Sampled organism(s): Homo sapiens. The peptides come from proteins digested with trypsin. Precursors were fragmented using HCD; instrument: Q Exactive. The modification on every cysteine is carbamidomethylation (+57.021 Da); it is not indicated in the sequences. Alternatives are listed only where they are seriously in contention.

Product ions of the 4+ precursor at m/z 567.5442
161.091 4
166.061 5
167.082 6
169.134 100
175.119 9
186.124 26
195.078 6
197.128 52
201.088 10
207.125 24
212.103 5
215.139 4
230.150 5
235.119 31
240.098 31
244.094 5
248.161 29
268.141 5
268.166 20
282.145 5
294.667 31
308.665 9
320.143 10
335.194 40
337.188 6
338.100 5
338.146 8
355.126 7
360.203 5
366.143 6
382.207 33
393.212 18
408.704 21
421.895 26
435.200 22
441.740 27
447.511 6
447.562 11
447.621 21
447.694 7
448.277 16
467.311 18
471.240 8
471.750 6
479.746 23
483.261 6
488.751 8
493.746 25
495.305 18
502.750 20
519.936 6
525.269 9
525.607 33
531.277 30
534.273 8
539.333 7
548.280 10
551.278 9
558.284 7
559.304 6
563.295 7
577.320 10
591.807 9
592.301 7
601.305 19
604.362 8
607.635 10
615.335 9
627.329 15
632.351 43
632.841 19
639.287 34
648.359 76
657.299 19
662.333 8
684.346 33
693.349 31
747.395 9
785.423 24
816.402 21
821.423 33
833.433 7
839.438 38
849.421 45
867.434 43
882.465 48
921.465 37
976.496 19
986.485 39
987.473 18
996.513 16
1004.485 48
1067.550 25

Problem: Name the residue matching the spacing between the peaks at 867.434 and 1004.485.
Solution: The difference is 137.051, which corresponds to histidine (H), residue mass 137.059.

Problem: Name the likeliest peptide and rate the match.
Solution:
1. EQDQRPLHPVANPHAEISTK (prob. 99%)

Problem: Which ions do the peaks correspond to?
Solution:
248.161 → y2
335.194 → y3
448.277 → y4
577.320 → y5
648.359 → y6
785.423 → y7
393.212 → y7^2+
882.465 → y8
441.740 → y8^2+
996.513 → y9
1067.550 → y10
534.273 → y10^2+
421.895 → y12^3+
632.351 → y17^3+
657.299 → b5
867.434 → b7
1004.485 → b8
502.750 → b8^2+
551.278 → b9^2+
693.349 → b12^2+
230.150 → y2-H2O
559.304 → y5-H2O
525.269 → y10-H2O^2+
240.098 → b2-H2O
355.126 → b3-H2O
639.287 → b5-H2O
320.143 → b5-H2O^2+
849.421 → b7-H2O
986.485 → b8-H2O
987.473 → b8-NH3
493.746 → b8-H2O^2+
591.807 → b10-H2O^2+
592.301 → b10-NH3^2+
627.329 → b11-H2O^2+
684.346 → b12-H2O^2+
839.438 → a7
976.496 → a8
563.295 → precursor-NH3^4+
169.134 → int PV-CO
197.128 → int PV
201.088 → int AE
207.125 → int HP-CO
212.103 → int NP
235.119 → int HP
244.094 → int QD
268.166 → int PVA
338.146 → int HAE
382.207 → int PVAN
435.200 → int PHAE
495.305 → int QRPL
548.280 → int PHAEI

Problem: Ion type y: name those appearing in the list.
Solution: y2, y3, y4, y5, y6, y7, y8, y9, y10, y12 and y17.